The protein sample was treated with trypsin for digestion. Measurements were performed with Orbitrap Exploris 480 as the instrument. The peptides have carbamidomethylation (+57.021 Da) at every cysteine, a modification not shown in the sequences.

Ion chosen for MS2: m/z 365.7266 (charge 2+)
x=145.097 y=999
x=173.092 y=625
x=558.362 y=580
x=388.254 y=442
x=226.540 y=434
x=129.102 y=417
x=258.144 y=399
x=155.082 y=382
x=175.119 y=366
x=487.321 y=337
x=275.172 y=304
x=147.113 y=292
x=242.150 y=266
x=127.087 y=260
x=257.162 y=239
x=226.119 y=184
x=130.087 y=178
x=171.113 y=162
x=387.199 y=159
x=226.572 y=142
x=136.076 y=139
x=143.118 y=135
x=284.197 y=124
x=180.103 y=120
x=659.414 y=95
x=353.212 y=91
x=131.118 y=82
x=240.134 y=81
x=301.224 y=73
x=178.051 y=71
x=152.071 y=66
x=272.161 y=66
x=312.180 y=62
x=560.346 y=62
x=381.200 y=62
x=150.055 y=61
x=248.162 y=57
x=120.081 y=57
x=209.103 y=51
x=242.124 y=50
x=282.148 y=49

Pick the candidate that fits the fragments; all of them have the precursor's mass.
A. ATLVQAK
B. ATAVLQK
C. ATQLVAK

ATAVLQK, option B. b and y ions matched: 4 for A, 7 for B and 4 for C.

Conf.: near certain, 99%
Peak identities:
* 129.10 = y1-H2O
* 130.09 = y1-NH3
* 143.12 = internal-AV-CO
* 145.10 = a2
* 147.11 = y1
* 155.08 = b2-H2O
* 171.11 = internal-AV
* 173.09 = b2
* 226.12 = b3-H2O
* 242.15 = internal-LQ
* 257.16 = y2-H2O
* 258.14 = y2-NH3
* 272.16 = internal-TAV
* 275.17 = y2
* 284.20 = internal-AVL
* 388.25 = y3
* 487.32 = y4
* 558.36 = y5
* 659.41 = y6